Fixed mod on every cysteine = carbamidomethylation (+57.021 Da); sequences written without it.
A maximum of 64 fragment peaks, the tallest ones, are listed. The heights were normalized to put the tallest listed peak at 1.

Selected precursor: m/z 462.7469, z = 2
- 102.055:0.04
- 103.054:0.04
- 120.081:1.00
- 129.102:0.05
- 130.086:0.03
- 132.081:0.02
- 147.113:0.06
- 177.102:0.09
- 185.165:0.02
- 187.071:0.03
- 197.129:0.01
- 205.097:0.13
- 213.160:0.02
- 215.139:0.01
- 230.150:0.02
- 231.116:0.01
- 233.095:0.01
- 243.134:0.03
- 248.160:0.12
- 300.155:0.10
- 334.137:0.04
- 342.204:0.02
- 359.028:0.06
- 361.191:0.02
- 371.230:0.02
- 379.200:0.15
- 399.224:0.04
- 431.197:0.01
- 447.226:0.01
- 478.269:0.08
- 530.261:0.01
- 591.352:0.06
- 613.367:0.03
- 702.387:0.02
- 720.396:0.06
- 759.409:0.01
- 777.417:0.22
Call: FGELVMTK (very high)
Modified residues: none
Elemental formula: C42H69N9O12S
Monoisotopic mass: 923.4786 Da
Explained intensity: 92%
Precursor neutral mass: 923.479 Da
Order not fixed by the main ion series: none
Assigned peaks:
147.113,y1
248.160,y2
379.200,y3
478.269,y4
591.352,y5
720.396,y6
777.417,y7
205.097,b2
334.137,b3
447.226,b4
129.102,y1-18
130.086,y1-17
230.150,y2-18
361.191,y3-18
702.387,y6-18
759.409,y7-18
177.102,a2
185.165,int LV-28
187.071,int GE
213.160,int LV
215.139,int EL-28
231.116,int VM
233.095,int MT
243.134,int EL
300.155,int GEL
342.204,int ELV
399.224,int GELV
102.055,imm(E)
120.081,imm(F)

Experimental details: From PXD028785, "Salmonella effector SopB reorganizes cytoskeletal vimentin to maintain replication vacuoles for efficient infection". The analysed material came from Homo sapiens. The study asks how the Salmonella Typhimurium effector SopB reorganizes host vimentin around Salmonella-containing vacuoles. Vimentin was immunoprecipitated from mock-treated and Salmonella-infected human epithelial cells, and the co-precipitated host and bacterial proteins were identified by LC-MS/MS. Experimental condition: material: cell lysate; extract: anti-vimentin immunoprecipitation. Enzyme used for proteolysis: trypsin. The fragmentation method was HCD, and the measurements were made on Q Exactive HF.